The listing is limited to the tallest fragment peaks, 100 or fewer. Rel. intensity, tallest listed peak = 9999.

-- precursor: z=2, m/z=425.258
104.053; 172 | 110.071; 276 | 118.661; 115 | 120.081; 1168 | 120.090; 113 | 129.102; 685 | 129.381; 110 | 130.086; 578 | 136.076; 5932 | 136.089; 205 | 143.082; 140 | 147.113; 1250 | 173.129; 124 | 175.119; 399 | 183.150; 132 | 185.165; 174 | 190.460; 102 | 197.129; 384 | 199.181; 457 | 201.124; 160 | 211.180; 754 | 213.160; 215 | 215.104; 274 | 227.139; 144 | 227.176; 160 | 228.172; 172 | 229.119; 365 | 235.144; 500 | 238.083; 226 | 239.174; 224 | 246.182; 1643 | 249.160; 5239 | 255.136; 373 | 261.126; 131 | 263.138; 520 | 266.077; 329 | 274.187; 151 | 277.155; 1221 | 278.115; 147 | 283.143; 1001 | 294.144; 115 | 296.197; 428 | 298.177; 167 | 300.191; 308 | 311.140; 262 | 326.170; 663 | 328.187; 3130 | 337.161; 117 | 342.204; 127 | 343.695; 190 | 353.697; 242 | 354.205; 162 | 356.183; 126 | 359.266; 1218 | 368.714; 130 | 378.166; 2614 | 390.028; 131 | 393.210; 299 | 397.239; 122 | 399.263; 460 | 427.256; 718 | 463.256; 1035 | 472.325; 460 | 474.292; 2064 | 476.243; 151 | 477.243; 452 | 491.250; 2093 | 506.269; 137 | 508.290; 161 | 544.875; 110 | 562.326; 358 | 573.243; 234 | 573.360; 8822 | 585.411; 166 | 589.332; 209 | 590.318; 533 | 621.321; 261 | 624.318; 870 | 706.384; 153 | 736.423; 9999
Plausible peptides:
* IYVDLVK	99%
PTMs: none | Calculated monoisotopic mass: 848.5008 Da | Cleavages seen: 6 of 6 | Protein: Biosynthetic arginine decarboxylase (speA, B2UM33) | Location: 281-287 | Organism: Akkermansia muciniphila | Residues whose order the peaks leave open: none
Assignments: [(129.10, "y1-H2O"), (130.09, "y1-NH3"), (136.08, "Y immonium"), (147.11, "y1"), (185.17, "int. LV-CO"), (201.12, "int. DL-CO"), (213.16, "int. LV"), (215.10, "int. VD"), (228.17, "y2-H2O"), (229.12, "int. DL"), (235.14, "int. YV-CO"), (246.18, "y2"), (249.16, "a2"), (263.14, "int. YV"), (277.16, "b2"), (328.19, "int. VDL"), (359.27, "y3"), (368.71, "y6++"), (378.17, "int. YVD"), (427.26, "int. VDLV"), (463.26, "a4"), (474.29, "y4"), (491.25, "b4"), (573.36, "y5"), (736.42, "y6")]

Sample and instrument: This sample is of Akkermansia muciniphila ATCC BAA-835 origin. Conditions of this sample: strain: MucT (ATCC BAA-835); material: cells; medium: basal medium; treatment: vehicle control; time: 12 h. Digestion of the proteins employed trypsin. MS/MS on Orbitrap Exploris 480, fragmentation by HCD.